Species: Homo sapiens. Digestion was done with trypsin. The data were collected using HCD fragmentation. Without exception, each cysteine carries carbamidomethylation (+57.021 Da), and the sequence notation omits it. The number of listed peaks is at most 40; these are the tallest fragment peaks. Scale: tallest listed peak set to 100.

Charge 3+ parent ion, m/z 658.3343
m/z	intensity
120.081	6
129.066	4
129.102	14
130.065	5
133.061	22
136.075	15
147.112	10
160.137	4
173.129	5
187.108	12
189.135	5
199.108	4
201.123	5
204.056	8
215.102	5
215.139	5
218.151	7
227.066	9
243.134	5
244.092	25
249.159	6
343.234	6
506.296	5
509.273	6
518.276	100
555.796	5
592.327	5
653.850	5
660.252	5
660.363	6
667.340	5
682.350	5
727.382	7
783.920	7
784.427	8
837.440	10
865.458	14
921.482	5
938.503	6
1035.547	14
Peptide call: DQYIEQFKDTLSTSVAK, 90%
Protein match: Alanine--glyoxylate aminotransferase 2, mitochondrial (AGXT2, Q9BYV1)
Position in protein: 263-279
Peak assignments:
m/z 147.112: y1
m/z 218.151: y2
m/z 592.327: y6
m/z 921.482: y9
m/z 727.382: y13++
m/z 783.920: y14++
m/z 865.458: y15++
m/z 244.092: b2
m/z 129.102: y1-H2O
m/z 201.123: y2-NH3
m/z 653.850: y12-H2O++
m/z 227.066: b2-NH3
m/z 120.081: immonium F
m/z 136.075: immonium Y
m/z 784.427: y14++ 13C